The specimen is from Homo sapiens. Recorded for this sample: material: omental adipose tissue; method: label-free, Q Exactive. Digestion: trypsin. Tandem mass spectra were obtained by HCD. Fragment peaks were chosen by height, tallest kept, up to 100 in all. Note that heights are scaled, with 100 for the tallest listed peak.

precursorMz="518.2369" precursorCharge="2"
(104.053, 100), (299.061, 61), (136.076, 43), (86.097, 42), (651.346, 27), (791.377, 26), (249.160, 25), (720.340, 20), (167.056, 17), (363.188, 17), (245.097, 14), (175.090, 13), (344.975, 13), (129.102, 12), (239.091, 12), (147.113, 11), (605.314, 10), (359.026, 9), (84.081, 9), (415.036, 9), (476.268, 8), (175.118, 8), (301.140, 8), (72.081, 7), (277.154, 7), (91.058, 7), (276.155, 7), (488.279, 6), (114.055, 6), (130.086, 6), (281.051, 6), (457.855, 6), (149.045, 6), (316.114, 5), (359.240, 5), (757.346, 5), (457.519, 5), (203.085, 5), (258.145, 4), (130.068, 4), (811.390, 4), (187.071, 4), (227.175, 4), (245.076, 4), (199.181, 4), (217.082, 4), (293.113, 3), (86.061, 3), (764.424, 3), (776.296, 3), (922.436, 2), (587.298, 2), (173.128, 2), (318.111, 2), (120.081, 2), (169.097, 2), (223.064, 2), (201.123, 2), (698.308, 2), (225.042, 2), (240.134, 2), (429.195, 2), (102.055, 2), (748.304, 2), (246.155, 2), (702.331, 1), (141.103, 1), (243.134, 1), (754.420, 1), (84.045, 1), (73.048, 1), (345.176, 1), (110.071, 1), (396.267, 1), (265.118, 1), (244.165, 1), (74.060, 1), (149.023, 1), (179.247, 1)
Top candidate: (+42.01)-AMADELSEK
Probability correct: 0.99
Not ruled out: -
Modified residues: acetylation on the N-terminus
Molecular formula: C42H70N10O18S
Calculated monoisotopic mass: 1034.4590 Da
Mass error: +0.2 ppm
Bond coverage: 8 of 8
Protein match: Caveolin-1 (CAV1, Q03135)
Organism: Homo sapiens
Ion assignments: y1 = 147.113; y2 = 276.155; y3 = 363.188; y4 = 476.268; y5 = 605.314; y6 = 720.340; y7 = 791.377; b1 = 114.055; b2 = 245.097; y1-18 = 129.102; y1-17 = 130.086; y2-18 = 258.145; y3-18 = 345.176; y5-18 = 587.298; y6-18 = 702.331; a1 = 86.061; internal LS-28 = 173.128; internal MA-28 = 175.090; internal AD = 187.071; internal LS = 201.123; internal MA = 203.085; internal SE = 217.082; internal EL = 243.134; internal DE = 245.076; internal ADE = 316.114; internal MAD = 318.111; internal ADEL = 429.195; immonium E-18 = 84.045; immonium K-17 = 84.081; immonium L/I = 86.097; immonium E = 102.055; immonium M = 104.053